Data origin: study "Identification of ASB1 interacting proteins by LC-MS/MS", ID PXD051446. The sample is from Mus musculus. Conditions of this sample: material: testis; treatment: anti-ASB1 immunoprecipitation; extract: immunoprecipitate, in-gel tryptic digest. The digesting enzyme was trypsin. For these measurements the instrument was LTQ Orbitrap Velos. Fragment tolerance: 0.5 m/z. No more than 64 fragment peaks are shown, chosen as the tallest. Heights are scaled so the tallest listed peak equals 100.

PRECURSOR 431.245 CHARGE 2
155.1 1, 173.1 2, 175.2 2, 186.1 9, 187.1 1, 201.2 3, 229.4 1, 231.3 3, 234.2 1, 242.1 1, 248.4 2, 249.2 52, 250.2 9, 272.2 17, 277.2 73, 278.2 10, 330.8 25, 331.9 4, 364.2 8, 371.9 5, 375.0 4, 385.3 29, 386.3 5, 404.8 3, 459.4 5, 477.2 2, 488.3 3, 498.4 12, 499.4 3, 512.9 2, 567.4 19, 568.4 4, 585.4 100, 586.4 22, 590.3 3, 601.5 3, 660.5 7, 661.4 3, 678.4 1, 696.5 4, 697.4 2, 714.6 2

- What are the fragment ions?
  175.2,y1+
249.2,a2+
272.2,y2+
277.2,b2+
364.2,b3+
385.3,y3+
386.3,y3+ isotope
459.4,b4-H2O+
498.4,y4+
499.4,y4+ isotope
567.4,y5-H2O+
585.4,y5+
586.4,y5+ isotope
590.3,b5+
696.5,y6-H2O+

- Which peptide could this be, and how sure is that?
  FESILPR
Reliability: 0.90

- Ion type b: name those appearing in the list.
  b2, b3 and b5.

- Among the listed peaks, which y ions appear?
  y1, y2, y3, y4 and y5.

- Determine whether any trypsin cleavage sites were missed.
  None.

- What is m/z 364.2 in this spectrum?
  m/z 364.2 is due to b3+, that is, the first 3 residues (FES), charge 1+.